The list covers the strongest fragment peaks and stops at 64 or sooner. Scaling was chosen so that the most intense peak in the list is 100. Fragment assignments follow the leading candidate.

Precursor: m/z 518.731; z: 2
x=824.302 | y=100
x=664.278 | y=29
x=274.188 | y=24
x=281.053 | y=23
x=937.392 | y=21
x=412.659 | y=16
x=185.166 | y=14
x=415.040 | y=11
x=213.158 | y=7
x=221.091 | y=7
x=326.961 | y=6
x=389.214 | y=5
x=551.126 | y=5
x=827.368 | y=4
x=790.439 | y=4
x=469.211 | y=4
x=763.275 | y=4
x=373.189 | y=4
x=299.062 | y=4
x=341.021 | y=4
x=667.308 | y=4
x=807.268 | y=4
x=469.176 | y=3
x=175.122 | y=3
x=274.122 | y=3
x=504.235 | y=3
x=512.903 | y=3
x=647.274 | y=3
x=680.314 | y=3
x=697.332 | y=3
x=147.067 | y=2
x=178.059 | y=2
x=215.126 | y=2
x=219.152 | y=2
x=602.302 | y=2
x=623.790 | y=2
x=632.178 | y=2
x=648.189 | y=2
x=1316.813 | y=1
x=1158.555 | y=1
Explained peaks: [(274.188, "y2"), (389.214, "y3"), (504.235, "y4"), (664.278, "y5"), (824.302, "y6"), (412.659, "y6^2"), (937.392, "y7"), (213.158, "b2"), (373.189, "b3"), (763.275, "b6"), (807.268, "y6-NH3"), (185.166, "a2"), (274.122, "LC[+57.0215] internal"), (551.126, "C[+57.0215]C[+57.0215]DD internal")]
Candidates:
1. VLC[+57.0215]C[+57.0215]DDVR 99%
Modified residues: carbamidomethylation on C3 and carbamidomethylation on C4 | Bond coverage: 6 of 7 | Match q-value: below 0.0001 | Protein match: Mucin 5B, oligomeric mucus/gel-forming (MUC5B, A0A8W4FBP7) | Residues the ladder does not order: V7-R8

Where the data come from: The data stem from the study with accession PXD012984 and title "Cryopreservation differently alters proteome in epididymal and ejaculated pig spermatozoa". Organism(s): Sus scrofa domesticus. The sample: material: spermatozoa. Protease for the digest: trypsin. MS instrument: TripleTOF 5600.